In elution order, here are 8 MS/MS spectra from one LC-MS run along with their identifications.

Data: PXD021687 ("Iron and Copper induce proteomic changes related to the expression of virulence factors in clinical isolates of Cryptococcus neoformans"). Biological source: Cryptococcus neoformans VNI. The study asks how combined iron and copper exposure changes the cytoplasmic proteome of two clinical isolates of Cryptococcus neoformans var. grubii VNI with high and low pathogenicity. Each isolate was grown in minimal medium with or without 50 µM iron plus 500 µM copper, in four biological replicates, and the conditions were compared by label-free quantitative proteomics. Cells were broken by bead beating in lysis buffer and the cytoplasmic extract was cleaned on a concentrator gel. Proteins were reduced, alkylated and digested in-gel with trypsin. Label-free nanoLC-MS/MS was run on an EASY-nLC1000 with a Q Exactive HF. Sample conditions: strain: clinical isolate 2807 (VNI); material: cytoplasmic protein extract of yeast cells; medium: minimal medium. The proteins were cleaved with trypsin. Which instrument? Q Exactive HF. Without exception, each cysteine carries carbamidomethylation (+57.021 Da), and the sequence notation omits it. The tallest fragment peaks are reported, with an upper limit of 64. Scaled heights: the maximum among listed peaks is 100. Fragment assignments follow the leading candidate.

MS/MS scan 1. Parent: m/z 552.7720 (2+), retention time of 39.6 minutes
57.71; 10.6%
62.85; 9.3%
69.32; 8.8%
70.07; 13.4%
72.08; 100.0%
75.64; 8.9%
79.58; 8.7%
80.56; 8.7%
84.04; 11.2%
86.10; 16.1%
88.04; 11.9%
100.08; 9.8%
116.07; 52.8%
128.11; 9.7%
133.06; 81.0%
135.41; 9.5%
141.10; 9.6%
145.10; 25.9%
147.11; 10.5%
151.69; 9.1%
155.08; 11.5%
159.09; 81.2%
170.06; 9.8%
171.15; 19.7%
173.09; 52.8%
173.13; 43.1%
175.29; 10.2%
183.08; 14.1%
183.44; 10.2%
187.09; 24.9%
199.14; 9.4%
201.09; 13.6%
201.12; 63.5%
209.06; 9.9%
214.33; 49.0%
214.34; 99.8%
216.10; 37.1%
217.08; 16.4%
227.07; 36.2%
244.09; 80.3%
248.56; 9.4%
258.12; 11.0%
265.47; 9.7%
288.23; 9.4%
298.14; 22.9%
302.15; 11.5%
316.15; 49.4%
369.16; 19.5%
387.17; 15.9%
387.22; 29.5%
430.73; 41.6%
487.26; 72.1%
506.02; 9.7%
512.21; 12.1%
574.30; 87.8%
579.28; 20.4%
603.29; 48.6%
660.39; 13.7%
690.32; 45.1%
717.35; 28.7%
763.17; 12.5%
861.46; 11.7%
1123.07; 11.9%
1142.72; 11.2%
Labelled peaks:
* 603.29 = y5
* 302.15 = y5++
* 690.32 = y6 +S
* 201.12 = b2 +VT
* 316.15 = b3 +D
* 298.14 = b3-H2O
* 173.13 = a2
* 70.07 = imm(P)
* 72.08 = imm(V)
* 84.04 = imm(E-H2O)
* 88.04 = imm(D)
Peptide candidates:
#1 VTDVSPAEMR (0.90)

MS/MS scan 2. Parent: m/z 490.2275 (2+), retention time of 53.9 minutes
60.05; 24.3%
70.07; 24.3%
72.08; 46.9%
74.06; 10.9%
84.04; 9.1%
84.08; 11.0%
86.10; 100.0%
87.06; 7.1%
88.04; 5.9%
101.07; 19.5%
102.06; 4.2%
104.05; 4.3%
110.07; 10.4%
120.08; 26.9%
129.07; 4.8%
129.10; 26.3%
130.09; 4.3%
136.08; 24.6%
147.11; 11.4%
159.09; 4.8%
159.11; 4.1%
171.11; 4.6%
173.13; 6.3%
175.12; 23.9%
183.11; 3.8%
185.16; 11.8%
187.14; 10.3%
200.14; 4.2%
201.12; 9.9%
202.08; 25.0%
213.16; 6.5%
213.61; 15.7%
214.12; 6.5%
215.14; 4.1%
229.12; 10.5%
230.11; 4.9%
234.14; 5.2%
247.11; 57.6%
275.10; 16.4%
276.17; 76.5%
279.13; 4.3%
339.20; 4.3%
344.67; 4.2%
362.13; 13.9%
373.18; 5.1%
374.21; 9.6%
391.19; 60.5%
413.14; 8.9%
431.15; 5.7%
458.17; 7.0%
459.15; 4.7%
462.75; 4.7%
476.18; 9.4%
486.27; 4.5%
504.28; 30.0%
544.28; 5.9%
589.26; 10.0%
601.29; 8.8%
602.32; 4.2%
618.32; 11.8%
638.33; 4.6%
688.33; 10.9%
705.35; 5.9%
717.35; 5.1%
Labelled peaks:
* 175.12 = y1 +R
* 276.17 = y2 +T
* 391.19 = y3 +D
* 504.28 = y4 +L
* 618.32 = y5 +N
* 705.35 = y6 +S
* 275.10 = b2 +[Gln->pyro-Glu]-QY
* 362.13 = b3 +S
* 476.18 = b4 +N
* 589.26 = b5 +L
* 373.18 = y3-H2O
* 486.27 = y4-H2O
* 601.29 = y5-NH3
* 688.33 = y6-NH3
* 344.67 = y6-NH3++
* 458.17 = b4-H2O
* 459.15 = b4-NH3
* 84.04 = a1
* 247.11 = a2
* 201.12 = LD-CO internal
* 202.08 = SN internal
* 229.12 = LD internal
* 60.05 = imm(S)
* 74.06 = imm(T)
* 86.10 = imm(L/I)
* 87.06 = imm(N)
* 88.04 = imm(D)
* 101.07 = imm(Q)
* 136.08 = imm(Y)
Peptide candidates:
#1 [Gln->pyro-Glu]-QYSNLDTR (0.99)
Probably mixed in: THLQSALDLDAQR (3+, m/z 489.92): y3 374.21, y5 602.32, b6 638.33, y6 717.35

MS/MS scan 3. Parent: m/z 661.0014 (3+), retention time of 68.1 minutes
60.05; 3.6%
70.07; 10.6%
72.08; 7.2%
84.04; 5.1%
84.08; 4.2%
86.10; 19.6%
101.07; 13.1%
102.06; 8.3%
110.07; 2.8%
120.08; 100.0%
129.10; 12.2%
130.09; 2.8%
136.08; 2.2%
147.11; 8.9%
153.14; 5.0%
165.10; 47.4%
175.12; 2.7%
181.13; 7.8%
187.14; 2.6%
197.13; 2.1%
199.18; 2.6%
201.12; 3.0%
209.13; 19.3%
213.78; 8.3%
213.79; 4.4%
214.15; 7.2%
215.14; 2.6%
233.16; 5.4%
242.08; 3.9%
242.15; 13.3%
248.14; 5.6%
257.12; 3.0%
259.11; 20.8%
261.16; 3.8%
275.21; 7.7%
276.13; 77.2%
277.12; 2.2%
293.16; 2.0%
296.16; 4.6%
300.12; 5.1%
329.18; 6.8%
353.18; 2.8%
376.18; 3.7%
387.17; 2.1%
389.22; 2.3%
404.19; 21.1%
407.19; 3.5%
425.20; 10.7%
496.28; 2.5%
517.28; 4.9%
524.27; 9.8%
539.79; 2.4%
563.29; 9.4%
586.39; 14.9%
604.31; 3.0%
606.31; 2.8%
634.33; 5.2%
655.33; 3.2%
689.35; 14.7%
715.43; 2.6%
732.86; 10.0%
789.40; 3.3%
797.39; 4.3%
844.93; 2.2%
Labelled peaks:
* 147.11 = y1 +K
* 275.21 = y2 +K
* 586.39 = y5 +PTI
* 715.43 = y6 +E
* 496.28 = y8++ +EF
* 539.79 = y9++ +S
* 689.35 = y12++ +PSD
* 732.86 = y13++ +S
* 789.40 = y14++ +L
* 276.13 = b2 +FQ
* 404.19 = b3 +Q
* 517.28 = b4 +L
* 604.31 = b5 +S
* 129.10 = y1-H2O
* 130.09 = y1-NH3
* 844.93 = y15-NH3++
* 259.11 = b2-NH3
* 387.17 = b3-NH3
* 248.14 = a2
* 655.33 = parent-NH3+++
* 187.14 = TI-CO internal
* 197.13 = TI-H2O internal
* 201.12 = LS internal
* 214.15 = QL-CO internal
* 215.14 = TI internal
* 242.15 = QL internal
* 257.12 = QQ internal
* 277.12 = EF internal
* 300.12 = PSD internal
* 329.18 = QLS internal
* 60.05 = imm(S)
* 70.07 = imm(P)
* 84.04 = imm(E-H2O)
* 84.08 = imm(K-NH3)
* 86.10 = imm(L/I)
* 101.07 = imm(Q)
* 102.06 = imm(E)
* 120.08 = imm(F)
Peptide candidates:
#1 FQQLSPSDSEFEPTIKK (0.99)

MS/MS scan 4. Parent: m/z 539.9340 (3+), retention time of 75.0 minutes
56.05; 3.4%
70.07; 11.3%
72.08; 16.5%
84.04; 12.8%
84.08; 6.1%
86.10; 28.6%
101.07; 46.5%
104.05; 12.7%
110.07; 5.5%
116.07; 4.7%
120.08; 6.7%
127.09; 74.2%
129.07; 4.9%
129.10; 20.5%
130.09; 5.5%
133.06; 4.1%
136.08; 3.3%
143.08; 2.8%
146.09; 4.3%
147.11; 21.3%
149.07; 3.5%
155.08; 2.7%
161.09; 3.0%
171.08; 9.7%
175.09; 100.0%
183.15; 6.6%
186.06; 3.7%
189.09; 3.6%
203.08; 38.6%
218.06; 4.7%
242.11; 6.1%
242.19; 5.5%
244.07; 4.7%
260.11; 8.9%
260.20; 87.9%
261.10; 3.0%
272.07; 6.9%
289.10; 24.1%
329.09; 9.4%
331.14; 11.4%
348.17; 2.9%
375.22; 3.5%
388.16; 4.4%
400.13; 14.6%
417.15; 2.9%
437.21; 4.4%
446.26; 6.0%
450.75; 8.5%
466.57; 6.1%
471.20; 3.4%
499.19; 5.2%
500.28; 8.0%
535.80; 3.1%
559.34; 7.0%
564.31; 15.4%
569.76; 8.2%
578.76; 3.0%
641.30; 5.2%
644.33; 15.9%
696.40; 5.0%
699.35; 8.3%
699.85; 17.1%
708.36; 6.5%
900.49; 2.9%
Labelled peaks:
* 147.11 = y1 +K
* 260.20 = y2 +L
* 375.22 = y3 +D
* 446.26 = y4 +A
* 559.34 = y5 +L
* 696.40 = y6 +H
* 900.49 = y8 +GF
* 450.75 = y8++
* 500.28 = y9++ +V
* 535.80 = y10++ +A
* 564.31 = y11++ +G
* 644.33 = y12++ +C
* 708.36 = y13++ +Q
* 203.08 = b2 +AM
* 331.14 = b3 +Q
* 129.10 = y1-H2O
* 130.09 = y1-NH3
* 242.19 = y2-H2O
* 699.35 = y13-H2O++
* 699.85 = y13-NH3++
* 175.09 = a2
* 129.07 = GA internal
* 218.06 = CG internal
* 260.11 = MQ internal
* 261.10 = QC-CO internal
* 289.10 = QC internal
* 388.16 = CGAV internal
* 417.15 = QCGA internal
* 437.21 = HLAD internal
* 72.08 = imm(V)
* 84.04 = imm(Q-NH3)
* 84.08 = imm(K-NH3)
* 86.10 = imm(L/I)
* 101.07 = imm(Q)
* 104.05 = imm(M)
* 110.07 = imm(H)
* 120.08 = imm(F)
Peptide candidates:
#1 AMQCGAVGFHLADLK (0.99)

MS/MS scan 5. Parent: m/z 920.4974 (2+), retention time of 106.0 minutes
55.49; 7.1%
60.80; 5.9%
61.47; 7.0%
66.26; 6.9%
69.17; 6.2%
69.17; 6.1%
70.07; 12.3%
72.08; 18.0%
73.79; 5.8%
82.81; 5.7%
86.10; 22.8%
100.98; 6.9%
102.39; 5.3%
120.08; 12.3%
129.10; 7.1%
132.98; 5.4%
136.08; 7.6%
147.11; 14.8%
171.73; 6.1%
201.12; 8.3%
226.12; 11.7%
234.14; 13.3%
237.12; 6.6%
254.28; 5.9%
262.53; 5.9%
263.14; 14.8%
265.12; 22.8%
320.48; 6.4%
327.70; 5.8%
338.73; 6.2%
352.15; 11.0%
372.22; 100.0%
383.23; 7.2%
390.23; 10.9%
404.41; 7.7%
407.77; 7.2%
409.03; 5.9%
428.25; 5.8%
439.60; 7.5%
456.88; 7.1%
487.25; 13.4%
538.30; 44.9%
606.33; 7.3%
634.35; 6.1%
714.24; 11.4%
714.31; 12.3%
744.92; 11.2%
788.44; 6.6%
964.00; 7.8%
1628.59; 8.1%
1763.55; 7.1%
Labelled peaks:
* 147.11 = y1 +K
* 372.22 = y3 +PQ
* 487.25 = y4 +D
* 744.92 = y13++
* 788.44 = y14++ +S
* 265.12 = b2 +TY
* 352.15 = b3 +S
* 129.10 = y1-H2O
* 237.12 = a2
* 226.12 = PQ internal
* 70.07 = imm(P)
* 72.08 = imm(V)
* 86.10 = imm(L/I)
* 136.08 = imm(Y)
Peptide candidates:
#1 TYSPDLIVHTILDPQK (0.90)

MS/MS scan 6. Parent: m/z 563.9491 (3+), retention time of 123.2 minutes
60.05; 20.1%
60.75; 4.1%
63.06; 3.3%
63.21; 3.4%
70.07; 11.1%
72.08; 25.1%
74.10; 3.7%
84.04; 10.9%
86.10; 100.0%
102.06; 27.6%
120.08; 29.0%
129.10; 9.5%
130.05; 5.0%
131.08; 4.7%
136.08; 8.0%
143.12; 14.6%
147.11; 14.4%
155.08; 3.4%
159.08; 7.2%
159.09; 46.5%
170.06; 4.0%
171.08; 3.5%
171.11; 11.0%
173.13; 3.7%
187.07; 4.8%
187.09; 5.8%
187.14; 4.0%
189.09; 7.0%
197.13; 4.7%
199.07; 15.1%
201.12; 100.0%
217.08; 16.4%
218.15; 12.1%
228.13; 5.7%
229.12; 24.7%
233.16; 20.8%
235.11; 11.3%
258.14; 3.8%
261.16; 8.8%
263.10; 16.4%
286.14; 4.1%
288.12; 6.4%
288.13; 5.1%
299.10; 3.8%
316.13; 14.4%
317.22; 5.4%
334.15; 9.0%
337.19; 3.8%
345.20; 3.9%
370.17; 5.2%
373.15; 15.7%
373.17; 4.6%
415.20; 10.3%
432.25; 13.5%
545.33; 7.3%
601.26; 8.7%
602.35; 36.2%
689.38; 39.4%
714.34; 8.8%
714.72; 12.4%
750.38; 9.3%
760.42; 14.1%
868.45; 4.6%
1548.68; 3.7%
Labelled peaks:
* 147.11 = y1 +K
* 218.15 = y2 +A
* 317.22 = y3 +V
* 432.25 = y4 +D
* 545.33 = y5 +L
* 602.35 = y6 +G
* 689.38 = y7 +S
* 345.20 = y7++
* 760.42 = y8 +A
* 229.12 = b2 +DL
* 415.20 = b3 +W
* 601.26 = b5 +EG
* 714.34 = b6 +I
* 129.10 = y1-H2O
* 201.12 = a2
* 131.08 = AS-CO internal
* 143.12 = GI-CO internal
* 159.08 = AS internal
* 171.11 = GI internal
* 187.07 = EG internal
* 189.09 = SE-CO internal
* 199.07 = SE-H2O internal
* 217.08 = SE internal
* 258.14 = GIS internal
* 286.14 = GLD internal
* 288.12 = SEA internal
* 288.13 = WE-CO internal
* 316.13 = WE internal
* 373.15 = WEG internal
* 373.17 = SGLD internal
* 60.05 = imm(S)
* 72.08 = imm(V)
* 84.04 = imm(E-H2O)
* 86.10 = imm(L/I)
* 102.06 = imm(E)
* 159.09 = imm(W)
Peptide candidates:
#1 DLWEGISEASGLDVAK (0.99)

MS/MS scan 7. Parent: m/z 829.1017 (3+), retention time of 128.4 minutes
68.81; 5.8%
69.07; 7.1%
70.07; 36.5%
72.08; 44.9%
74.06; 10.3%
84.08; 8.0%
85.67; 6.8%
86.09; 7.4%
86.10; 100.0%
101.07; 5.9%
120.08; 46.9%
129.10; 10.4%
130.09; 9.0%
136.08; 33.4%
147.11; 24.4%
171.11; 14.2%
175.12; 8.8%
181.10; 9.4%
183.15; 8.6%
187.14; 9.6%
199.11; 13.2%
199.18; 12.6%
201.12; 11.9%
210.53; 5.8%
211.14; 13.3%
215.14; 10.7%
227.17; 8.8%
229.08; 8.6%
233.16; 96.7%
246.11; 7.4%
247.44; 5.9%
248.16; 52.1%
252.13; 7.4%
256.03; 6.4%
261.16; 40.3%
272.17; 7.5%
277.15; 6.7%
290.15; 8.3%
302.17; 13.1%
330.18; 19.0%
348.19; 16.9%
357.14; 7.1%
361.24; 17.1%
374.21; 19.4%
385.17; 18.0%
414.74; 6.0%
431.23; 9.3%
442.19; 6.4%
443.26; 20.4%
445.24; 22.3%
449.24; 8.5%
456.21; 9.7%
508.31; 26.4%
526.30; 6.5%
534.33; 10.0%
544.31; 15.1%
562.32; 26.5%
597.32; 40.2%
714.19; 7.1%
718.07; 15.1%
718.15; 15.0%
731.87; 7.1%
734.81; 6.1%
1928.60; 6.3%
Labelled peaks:
* 147.11 = y1 +K
* 74.06 = y1++
* 248.16 = y2 +T
* 361.24 = y3 +I
* 508.31 = y4 +F
* 261.16 = b2 +FI
* 348.19 = b3 +S
* 562.32 = b5 +IT
* 129.10 = y1-H2O
* 130.09 = y1-NH3
* 330.18 = b3-H2O
* 443.26 = b4-H2O
* 544.31 = b5-H2O
* 233.16 = a2
* 534.33 = a5
* 171.11 = TP-CO internal
* 181.10 = TP-H2O internal
* 183.15 = PL-CO internal
* 187.14 = IT-CO internal
* 199.11 = TP internal
* 201.12 = IS internal
* 211.14 = PL internal
* 215.14 = IT internal
* 277.15 = LY internal
* 302.17 = SIT internal
* 374.21 = PLY internal
* 385.17 = PTAD internal
* 442.19 = PTADG internal
* 445.24 = PLYA internal
* 70.07 = imm(P)
* 72.08 = imm(V)
* 84.08 = imm(K-NH3)
* 86.10 = imm(L/I)
* 120.08 = imm(F)
* 136.08 = imm(Y)
Peptide candidates:
#1 FISITPLYAPTADGTTDNVFITK (0.90)

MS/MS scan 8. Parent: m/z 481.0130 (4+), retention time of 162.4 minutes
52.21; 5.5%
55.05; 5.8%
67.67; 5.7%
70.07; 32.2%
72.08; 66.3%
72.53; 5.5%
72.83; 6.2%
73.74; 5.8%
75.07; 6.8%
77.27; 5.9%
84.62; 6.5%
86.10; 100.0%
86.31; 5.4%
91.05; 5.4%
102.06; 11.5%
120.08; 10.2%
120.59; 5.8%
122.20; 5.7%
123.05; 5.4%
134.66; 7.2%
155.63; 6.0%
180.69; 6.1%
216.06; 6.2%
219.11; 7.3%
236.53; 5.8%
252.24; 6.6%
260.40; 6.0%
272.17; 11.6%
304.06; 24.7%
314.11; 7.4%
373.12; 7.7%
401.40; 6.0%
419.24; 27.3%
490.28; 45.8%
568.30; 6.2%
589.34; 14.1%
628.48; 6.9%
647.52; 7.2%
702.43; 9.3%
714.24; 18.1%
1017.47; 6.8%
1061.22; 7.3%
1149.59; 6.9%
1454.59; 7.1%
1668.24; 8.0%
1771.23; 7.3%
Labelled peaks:
* 272.17 = y2 +PR
* 419.24 = y3 +F
* 490.28 = y4 +A
* 589.34 = y5 +V
* 702.43 = y6 +L
* 219.11 = AF internal
* 70.07 = imm(P)
* 72.08 = imm(V)
* 86.10 = imm(L/I)
* 102.06 = imm(E)
* 120.08 = imm(F)
Peptide candidates:
#1 NHNGPLSSGLLELVAFPR (0.90)